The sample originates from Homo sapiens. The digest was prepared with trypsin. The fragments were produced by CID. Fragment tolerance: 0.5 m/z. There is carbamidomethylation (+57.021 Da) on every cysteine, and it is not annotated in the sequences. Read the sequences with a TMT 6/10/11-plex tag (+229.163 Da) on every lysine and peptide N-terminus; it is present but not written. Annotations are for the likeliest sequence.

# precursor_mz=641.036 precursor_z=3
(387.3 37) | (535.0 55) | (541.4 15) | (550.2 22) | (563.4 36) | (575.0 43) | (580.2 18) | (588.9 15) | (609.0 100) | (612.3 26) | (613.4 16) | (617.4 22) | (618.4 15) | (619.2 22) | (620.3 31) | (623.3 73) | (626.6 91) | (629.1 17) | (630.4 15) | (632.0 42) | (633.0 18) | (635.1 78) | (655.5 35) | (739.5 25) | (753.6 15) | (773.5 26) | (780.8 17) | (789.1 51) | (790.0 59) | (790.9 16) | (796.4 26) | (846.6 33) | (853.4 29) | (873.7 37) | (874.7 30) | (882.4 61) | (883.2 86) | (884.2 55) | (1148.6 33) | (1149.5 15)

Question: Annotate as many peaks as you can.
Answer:
635.1	prec-H2O^3
790.0	b12^2
535.0	b6^2
789.1	y14^2
575.0	y12^2
873.7	b14^2
387.3	b3^2
563.4	b7^2
655.5	b9^2
1148.6	y12
853.4	y9
796.4	y8
773.5	b3
612.3	y6
739.5	b11^2
1149.5	y12 iso1
753.6	y13^2

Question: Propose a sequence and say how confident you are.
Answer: DAKPPTGPSPATPAR
ID confidence: high, 99%
Other possibilities: none

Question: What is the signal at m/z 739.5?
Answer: The m/z 739.5 peak is b11^2, meaning the first 11 residues (DAKPPTGPSPA), charge 2+.

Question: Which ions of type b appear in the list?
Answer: b3, b6, b7, b9, b11, b12 and b14.